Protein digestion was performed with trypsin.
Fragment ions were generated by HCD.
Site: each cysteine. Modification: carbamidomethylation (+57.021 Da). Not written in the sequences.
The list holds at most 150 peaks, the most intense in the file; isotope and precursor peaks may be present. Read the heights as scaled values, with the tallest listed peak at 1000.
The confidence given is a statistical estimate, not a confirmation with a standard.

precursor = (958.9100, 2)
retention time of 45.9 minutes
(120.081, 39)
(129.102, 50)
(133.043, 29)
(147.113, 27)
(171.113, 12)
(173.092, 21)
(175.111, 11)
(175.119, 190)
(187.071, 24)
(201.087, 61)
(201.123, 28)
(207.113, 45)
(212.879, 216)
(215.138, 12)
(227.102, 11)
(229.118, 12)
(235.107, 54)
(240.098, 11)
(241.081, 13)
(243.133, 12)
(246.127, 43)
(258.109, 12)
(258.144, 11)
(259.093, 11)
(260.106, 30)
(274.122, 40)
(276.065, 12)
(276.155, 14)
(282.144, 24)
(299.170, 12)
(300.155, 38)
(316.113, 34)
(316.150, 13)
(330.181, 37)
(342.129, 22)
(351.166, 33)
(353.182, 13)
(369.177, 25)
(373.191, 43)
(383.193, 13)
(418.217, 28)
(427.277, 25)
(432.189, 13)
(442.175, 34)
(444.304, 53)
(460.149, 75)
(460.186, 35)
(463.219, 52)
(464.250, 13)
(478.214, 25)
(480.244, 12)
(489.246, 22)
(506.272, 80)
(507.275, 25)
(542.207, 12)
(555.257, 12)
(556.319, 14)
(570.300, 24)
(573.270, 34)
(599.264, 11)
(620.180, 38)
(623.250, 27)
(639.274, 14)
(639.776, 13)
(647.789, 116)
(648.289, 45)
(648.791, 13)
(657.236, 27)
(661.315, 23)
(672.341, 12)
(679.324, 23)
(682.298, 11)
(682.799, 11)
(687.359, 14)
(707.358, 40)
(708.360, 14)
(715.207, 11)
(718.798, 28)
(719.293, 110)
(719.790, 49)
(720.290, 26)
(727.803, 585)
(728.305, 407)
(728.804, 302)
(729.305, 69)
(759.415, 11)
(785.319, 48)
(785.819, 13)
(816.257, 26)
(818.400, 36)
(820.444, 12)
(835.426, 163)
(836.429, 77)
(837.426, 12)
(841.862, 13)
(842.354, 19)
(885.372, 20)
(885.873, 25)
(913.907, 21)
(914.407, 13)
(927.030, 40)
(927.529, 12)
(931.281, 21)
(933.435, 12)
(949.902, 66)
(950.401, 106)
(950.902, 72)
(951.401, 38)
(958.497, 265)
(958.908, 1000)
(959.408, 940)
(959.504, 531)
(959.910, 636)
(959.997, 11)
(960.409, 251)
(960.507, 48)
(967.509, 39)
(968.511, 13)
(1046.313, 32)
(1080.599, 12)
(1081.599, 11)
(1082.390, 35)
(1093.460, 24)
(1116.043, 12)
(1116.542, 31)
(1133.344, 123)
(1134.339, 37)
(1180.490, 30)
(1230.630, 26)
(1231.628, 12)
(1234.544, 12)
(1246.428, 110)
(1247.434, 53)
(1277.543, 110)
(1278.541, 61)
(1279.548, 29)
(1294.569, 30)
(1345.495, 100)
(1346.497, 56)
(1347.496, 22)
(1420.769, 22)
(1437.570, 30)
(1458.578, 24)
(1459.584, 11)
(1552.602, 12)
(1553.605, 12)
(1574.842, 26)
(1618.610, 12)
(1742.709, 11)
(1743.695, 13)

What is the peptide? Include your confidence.
1. FSLDCPSCDMMELRR - 0.99

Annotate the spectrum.
y1 (175.12) | y3 (444.30) | y6 (835.43) | y9(2+) (599.26) | y10 (1294.57) | y10(2+) (647.79) | y11(2+) (727.80) | y12(2+) (785.32) | y13(2+) (841.86) | y14(2+) (885.37) | b2 (235.11) | b4 (463.22) | b5 (623.25) | b9 (1082.39) | b14 (1742.71) | y3-NH3 (427.28) | y4-NH3 (556.32) | y5-NH3 (687.36) | y6-NH3 (818.40) | y7-NH3 (933.44) | y8-NH3 (1093.46) | y9-NH3 (1180.49) | y10-NH3 (1277.54) | y10-NH3(2+) (639.27) | y11-NH3 (1437.57) | y11-H2O(2+) (718.80) | y11-NH3(2+) (719.29) | y12-NH3 (1552.60) | b3-H2O (330.18) | a2 (207.11) | precursor-H2O(2+) (949.90) | precursor-NH3(2+) (950.40) | precursor(2+) (958.91) | int(SL) (201.12) | int(EL-CO) (215.14) | int(LD) (229.12) | int(EL) (243.13) | int(DC) (276.07) | int(SLD) (316.15) | int(DCPS) (460.15) | F immonium (120.08) | C(cam) immonium (133.04) | y10-NH3(2+) isotope (639.78) | y10(2+) isotope (648.29) | y10(2+) 2nd isotope (648.79) | y11-NH3(2+) isotope (719.79) | y11-NH3(2+) 2nd isotope (720.29) | y11(2+) isotope (728.31) | y11(2+) 2nd isotope (728.80) | y11(2+) 3rd isotope (729.31) | y12(2+) isotope (785.82) | y6 isotope (836.43) | y6 2nd isotope (837.43) | y14(2+) isotope (885.87) | precursor-NH3(2+) isotope (950.90) | precursor-NH3(2+) 2nd isotope (951.40) | precursor(2+) isotope (959.41) | precursor(2+) 2nd isotope (959.91) | precursor(2+) 3rd isotope (960.41) | y10-NH3 isotope (1278.54) | y10-NH3 2nd isotope (1279.55) | y12-NH3 isotope (1553.61)

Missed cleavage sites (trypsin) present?
No cut occurred after R14, so the count is 1.

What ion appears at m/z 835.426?
The identity of the m/z 835.426 peak is y6: the last 6 residues (MMELRR), charge 1+.